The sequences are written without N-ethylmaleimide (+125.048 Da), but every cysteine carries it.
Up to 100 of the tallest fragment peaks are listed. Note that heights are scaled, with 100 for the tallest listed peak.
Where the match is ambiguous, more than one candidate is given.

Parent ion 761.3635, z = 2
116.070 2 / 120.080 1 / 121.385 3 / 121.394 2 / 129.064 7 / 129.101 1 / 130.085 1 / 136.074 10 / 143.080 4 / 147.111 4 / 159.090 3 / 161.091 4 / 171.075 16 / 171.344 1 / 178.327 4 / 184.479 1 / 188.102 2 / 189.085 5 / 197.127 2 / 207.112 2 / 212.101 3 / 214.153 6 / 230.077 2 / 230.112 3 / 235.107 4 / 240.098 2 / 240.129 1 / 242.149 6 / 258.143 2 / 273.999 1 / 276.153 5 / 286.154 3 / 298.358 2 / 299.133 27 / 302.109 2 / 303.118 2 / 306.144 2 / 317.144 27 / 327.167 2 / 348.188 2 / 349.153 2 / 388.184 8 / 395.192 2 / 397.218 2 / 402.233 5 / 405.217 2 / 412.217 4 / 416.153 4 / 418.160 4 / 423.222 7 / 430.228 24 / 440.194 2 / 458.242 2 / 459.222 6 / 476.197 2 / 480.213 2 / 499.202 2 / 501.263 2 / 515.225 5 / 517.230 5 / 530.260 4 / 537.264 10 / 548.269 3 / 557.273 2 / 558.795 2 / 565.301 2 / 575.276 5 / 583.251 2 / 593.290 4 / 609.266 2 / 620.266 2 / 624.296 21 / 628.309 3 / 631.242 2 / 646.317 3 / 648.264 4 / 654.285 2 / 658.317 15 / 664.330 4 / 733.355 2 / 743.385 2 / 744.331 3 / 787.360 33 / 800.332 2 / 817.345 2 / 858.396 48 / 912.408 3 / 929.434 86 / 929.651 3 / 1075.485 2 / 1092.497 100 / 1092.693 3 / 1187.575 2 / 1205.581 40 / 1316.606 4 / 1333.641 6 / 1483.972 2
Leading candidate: STQLYAAYSNFEK
Posterior probability: 99%
Modifications: none
Elemental formula: C69H100N16O23
Precursor error: -1.5 ppm
Share of listed intensity explained: 80%
Backbone bonds with an ion: 11 of 12
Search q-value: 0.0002
Observed mass: 1520.712 Da
Residues the ladder does not order: S1-T2
Peak assignments:
120.080,imm. F
129.101,y(1)-H2O
130.085,y(1)-NH3
136.074,imm. Y
143.080,int(AA)
147.111,y(1)
161.091,a(2)
171.075,b(2)-H2O
189.085,b(2)
207.112,int(YA-CO)
212.101,int(TQ-H2O)
214.153,int(QL-CO)
230.112,int(TQ)
235.107,int(YA)
242.149,int(QL)
258.143,y(2)-H2O
276.153,y(2)
299.133,b(3)-H2O
306.144,int(YAA)
317.144,b(3)
348.188,int(LYA)
402.233,a(4)
405.217,y(3)-H2O
412.217,b(4)-H2O
423.222,y(3)
430.228,b(4)
537.264,y(4)
575.276,b(5)-H2O
593.290,b(5)
624.296,y(5)
646.317,b(6)-H2O
658.317,y(11)-H2O²⁺
664.330,b(6)
787.360,y(6)
858.396,y(7)
912.408,y(8)-NH3
929.434,y(8)
1092.497,y(9)
1187.575,y(10)-H2O
1205.581,y(10)
1316.606,y(11)-NH3
1333.641,y(11)

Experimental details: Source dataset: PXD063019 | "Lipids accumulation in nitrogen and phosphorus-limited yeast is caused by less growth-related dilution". Species in the dataset: Yarrowia lipolytica and Rhodotorula toruloides. Proteolysis was carried out with trypsin. Fragment ions were generated by HCD.